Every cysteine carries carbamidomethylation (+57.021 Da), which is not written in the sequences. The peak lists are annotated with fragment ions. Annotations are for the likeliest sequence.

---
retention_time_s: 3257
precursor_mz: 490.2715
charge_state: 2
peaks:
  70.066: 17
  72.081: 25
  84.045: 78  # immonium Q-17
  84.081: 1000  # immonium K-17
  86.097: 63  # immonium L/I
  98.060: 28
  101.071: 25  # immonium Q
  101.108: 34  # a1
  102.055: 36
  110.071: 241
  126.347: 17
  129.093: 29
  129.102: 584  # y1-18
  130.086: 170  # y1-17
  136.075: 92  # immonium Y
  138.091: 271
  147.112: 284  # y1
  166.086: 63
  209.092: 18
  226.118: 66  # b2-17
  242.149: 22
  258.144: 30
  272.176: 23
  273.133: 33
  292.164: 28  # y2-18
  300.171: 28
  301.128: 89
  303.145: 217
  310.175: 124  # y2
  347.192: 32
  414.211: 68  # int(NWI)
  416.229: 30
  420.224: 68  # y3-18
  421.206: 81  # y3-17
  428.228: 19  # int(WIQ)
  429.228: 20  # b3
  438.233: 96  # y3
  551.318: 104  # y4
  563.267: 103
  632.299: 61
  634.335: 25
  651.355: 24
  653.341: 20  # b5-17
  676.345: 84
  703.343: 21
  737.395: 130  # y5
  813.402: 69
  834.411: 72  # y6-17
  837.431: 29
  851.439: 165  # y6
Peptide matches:
- KNWIQYK, 0.99
Molecular formula: C47H70N12O11
Calculated monoisotopic mass: 978.5287 Da
Matched intensity: 67%
Bond coverage: 6 of 6
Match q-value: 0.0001
Measured neutral mass: 978.528 Da
Order taken from the database: none

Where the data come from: Digestion protease: trypsin. The spectra were recorded on Q Exactive Plus.